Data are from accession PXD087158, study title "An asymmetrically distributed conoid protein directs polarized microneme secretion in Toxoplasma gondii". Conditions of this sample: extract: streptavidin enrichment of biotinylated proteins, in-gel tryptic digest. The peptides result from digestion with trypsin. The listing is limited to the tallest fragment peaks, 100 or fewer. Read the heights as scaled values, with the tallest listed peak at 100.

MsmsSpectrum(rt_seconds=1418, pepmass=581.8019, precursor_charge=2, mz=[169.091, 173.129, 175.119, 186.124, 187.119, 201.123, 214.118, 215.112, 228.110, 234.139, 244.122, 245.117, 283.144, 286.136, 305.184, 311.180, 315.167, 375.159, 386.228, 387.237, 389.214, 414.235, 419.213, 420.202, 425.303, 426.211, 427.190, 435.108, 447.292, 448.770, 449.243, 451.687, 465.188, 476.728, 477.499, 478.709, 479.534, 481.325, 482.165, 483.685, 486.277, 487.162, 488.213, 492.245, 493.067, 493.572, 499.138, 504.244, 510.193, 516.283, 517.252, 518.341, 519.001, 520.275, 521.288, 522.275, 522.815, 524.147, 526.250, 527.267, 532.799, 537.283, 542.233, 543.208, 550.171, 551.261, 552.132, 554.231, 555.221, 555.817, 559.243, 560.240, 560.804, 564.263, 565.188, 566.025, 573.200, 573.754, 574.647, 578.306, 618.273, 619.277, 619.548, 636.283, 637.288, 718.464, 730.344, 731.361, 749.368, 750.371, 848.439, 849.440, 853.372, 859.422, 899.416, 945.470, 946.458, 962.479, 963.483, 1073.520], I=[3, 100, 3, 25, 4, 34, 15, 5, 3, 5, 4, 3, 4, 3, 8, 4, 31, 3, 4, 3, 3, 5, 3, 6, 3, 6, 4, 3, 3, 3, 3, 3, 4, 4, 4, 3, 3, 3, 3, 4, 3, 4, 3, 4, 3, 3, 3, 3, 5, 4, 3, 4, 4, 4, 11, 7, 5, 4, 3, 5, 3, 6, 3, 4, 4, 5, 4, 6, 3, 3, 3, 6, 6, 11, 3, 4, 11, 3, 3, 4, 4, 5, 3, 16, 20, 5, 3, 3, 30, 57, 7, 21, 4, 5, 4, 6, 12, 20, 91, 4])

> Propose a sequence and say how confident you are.
TVNVIDTN[Deamidated]ASK (good)

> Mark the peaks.
y3+ at 305.184 | y6+ at 636.283 | y7+ at 749.368 | y8+ at 848.439 | y9+ at 962.479 | b2+ at 201.123 | b3+ at 315.167 | b4+ at 414.235 | y6-H2O+ at 618.273 | y7-H2O+ at 731.361 | y10-H2O++ at 522.275 | a2+ at 173.129

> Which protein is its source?
pyruvate carboxylase (TGME49_284190, S8F846), residues 1299 to 1309.